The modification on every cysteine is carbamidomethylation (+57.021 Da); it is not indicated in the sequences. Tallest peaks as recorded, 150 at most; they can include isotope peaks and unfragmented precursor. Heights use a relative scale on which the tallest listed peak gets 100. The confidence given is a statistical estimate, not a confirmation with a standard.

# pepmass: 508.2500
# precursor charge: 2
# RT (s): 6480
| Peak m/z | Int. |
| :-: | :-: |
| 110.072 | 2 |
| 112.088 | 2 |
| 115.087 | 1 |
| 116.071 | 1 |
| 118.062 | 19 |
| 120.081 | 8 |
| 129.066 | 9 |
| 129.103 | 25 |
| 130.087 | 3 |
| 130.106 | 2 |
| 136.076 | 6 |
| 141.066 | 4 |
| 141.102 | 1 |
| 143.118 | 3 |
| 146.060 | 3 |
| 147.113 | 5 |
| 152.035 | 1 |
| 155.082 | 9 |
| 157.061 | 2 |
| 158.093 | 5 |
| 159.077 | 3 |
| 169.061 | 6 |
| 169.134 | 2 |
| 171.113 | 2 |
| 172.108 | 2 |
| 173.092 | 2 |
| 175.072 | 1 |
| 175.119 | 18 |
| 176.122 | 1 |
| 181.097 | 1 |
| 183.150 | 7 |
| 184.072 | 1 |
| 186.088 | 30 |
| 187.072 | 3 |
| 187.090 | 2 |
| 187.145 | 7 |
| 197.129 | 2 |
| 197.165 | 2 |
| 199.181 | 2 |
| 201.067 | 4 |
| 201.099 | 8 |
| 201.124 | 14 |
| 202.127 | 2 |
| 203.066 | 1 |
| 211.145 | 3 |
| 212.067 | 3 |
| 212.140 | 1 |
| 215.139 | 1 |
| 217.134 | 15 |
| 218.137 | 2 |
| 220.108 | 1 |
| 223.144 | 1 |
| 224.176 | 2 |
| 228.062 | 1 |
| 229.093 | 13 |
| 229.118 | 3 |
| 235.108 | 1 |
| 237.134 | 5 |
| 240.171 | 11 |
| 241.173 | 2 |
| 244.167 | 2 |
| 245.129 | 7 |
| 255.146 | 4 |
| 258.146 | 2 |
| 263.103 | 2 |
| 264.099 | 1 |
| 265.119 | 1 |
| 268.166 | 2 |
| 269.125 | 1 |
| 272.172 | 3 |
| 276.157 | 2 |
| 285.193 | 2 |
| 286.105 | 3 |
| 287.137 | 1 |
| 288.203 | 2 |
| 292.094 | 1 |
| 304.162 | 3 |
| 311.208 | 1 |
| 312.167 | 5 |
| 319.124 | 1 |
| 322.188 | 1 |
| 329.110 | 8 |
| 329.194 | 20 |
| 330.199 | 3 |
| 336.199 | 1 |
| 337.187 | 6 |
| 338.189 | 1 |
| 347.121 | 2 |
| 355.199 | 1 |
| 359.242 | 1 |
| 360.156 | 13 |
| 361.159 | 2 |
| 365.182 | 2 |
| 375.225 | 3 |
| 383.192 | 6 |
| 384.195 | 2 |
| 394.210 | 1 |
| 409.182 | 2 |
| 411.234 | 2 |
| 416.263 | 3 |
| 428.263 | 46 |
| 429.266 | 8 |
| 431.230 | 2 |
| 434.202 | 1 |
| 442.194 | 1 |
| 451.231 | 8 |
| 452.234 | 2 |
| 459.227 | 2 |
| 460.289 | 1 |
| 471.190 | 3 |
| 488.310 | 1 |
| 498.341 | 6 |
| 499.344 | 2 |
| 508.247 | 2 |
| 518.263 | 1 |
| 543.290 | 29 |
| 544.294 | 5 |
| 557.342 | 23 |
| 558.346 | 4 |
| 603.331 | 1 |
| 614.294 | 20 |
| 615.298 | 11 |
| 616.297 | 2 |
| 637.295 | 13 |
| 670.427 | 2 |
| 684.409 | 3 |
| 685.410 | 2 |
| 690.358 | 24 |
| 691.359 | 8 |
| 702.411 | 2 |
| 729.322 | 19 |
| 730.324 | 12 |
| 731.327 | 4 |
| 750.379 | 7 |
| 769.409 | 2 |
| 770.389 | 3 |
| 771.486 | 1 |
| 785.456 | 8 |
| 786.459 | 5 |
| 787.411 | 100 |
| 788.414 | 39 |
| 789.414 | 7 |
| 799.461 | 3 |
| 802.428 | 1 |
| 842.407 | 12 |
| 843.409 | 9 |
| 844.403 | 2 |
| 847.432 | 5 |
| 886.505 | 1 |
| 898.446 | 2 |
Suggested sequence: (carb)-GQPFDVGPR (0.90)
Modifications: carbamylation on the N-terminus; Molecular formula: C44H66N14O14; Calculated monoisotopic mass: 1014.4883 Da; Precursor error: -2.8 ppm; Bonds covered: 7 of 8; From protein: Mitogen-activated protein kinase 3 (MAPK3, P27361); Species: Homo sapiens; Precursor neutral mass: 1014.485 Da
Interpreted peaks:
m/z 175.119: y1
m/z 272.172: y2
m/z 329.194: y3
m/z 428.263: y4
m/z 543.290: y5
m/z 690.358: y6
m/z 787.411: y7
m/z 394.210: y7++
m/z 229.093: b2
m/z 158.093: y1-NH3
m/z 255.146: y2-NH3
m/z 312.167: y3-NH3
m/z 411.234: y4-NH3
m/z 770.389: y7-NH3
m/z 898.446: y8-NH3
m/z 212.067: b2-NH3
m/z 201.099: a2
m/z 360.156: PFD internal
m/z 459.227: PFDV internal
m/z 112.088: imm. R-NH3
m/z 120.081: imm. F
m/z 176.122: y1 13C
m/z 330.199: y3 13C
m/z 361.159: PFD internal 13C
m/z 429.266: y4 13C
m/z 544.294: y5 13C
m/z 691.359: y6 13C
m/z 788.414: y7 13C
m/z 789.414: y7 13C2

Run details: The sample under study is from Homo sapiens. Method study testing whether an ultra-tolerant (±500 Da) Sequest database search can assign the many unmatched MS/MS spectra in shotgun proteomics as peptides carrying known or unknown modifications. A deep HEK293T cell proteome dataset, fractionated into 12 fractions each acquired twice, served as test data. Sample details: strain: HEK293T; material: cells; method: Q Exactive, data-dependent MS/MS. Proteins were digested with trypsin. Tandem mass spectra were obtained by HCD.